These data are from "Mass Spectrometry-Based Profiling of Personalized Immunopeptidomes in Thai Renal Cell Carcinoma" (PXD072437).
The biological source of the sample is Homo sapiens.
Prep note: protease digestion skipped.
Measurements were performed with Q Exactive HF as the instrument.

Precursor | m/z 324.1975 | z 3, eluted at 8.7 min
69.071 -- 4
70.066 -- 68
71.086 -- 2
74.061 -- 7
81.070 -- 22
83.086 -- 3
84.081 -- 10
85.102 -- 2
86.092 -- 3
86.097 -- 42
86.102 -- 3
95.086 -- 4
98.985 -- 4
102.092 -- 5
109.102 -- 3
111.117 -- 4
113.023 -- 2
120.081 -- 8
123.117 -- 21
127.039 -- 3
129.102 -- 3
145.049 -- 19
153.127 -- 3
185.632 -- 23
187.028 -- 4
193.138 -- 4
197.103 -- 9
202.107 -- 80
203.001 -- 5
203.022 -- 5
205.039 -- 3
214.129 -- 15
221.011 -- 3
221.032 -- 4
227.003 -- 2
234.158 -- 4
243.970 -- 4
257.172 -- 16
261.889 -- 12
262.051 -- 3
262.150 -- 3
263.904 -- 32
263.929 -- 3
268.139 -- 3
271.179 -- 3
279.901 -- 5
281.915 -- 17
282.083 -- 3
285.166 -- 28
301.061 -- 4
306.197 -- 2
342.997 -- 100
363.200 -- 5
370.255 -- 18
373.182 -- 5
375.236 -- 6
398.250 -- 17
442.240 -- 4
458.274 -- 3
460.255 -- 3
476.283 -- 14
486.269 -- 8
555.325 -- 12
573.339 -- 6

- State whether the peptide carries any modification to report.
  Modifications to report: none.

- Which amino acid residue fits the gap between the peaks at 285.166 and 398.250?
  With a residue mass of 113.084, leucine or isoleucine (L/I) matches the gap of 113.084.

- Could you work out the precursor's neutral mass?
  Taking the proton mass 1.00728 off the m/z and then multiplying by 3 gives 969.571 Da.

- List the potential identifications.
  GRALPTSRL (confidence 99%)

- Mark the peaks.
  {"70.07": "immonium P", "74.06": "immonium T", "86.10": "immonium L/I", "197.10": "b2-NH3", "214.13": "b2", "257.17": "a3", "268.14": "b3-NH3", "271.18": "y2-NH3", "285.17": "b3", "370.26": "a4", "375.24": "y3", "398.25": "b4", "442.24": "int. PTSR", "458.27": "y4-H2O", "476.28": "y4", "555.33": "y5-H2O", "573.34": "y5"}

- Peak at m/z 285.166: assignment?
  m/z 285.166, ion b3, the first 3 residues (GRA), charge 1+.

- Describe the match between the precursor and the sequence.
  theoretical_mz=324.1979; error=-1.3 ppm.